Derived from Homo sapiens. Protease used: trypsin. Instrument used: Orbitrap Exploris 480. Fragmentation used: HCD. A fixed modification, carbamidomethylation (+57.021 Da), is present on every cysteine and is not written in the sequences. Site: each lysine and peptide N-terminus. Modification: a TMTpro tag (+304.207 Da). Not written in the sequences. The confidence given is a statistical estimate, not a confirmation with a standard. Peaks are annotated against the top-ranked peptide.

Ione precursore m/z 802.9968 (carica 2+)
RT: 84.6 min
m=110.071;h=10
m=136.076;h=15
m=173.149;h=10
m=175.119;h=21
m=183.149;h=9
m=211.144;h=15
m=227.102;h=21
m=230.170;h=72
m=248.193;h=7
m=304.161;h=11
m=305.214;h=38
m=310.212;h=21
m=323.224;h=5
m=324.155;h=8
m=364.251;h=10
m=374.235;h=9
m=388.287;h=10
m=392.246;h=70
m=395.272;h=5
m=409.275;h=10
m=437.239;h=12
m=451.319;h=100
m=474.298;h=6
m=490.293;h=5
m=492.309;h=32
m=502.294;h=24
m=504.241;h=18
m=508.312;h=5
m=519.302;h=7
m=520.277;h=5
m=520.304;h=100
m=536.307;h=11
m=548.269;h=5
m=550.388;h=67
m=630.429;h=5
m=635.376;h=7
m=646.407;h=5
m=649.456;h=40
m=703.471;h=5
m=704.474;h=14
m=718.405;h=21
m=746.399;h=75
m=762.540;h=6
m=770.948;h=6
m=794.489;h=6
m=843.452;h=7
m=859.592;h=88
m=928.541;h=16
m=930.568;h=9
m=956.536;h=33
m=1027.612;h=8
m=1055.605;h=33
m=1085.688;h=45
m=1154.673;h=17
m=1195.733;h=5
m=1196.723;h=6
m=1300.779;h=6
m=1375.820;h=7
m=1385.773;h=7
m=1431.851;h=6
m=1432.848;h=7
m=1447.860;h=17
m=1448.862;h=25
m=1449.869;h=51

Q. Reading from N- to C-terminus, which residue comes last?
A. Lysine (K).

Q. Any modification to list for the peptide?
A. No, there is none to report.

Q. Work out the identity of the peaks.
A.
m/z 451.319: y1
m/z 550.388: y2
m/z 649.456: y3
m/z 762.540: y4
m/z 859.592: y5
m/z 1085.688: y7
m/z 392.246: b1
m/z 520.304: b2
m/z 746.399: b4
m/z 843.452: b5
m/z 956.536: b6
m/z 1055.605: b7
m/z 1154.673: b8
m/z 1195.733: y8-H2O
m/z 1196.723: y8-NH3
m/z 502.294: b2-H2O
m/z 364.251: a1
m/z 492.309: a2
m/z 718.405: a4
m/z 928.541: a6
m/z 1027.612: a7
m/z 794.489: parent-NH3^2+
m/z 183.149: int PL-CO
m/z 211.144: int PL
m/z 227.102: int PE
m/z 310.212: int PLV
m/z 324.155: int PEP
m/z 437.239: int PEPL
m/z 536.307: int PEPLV
m/z 635.376: int PEPLVV
m/z 305.214: whole tag

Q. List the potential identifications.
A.
* SQPEPLVVK (0.99)

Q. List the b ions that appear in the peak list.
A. b1, b2, b4, b5, b6, b7 and b8.

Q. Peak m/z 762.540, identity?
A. m/z 762.540 corresponds to y4, i.e. the last 4 residues (LVVK), charge 1+.

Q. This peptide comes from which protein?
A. Methanethiol oxidase (SELENBP1, Q13228), residues 371 to 379.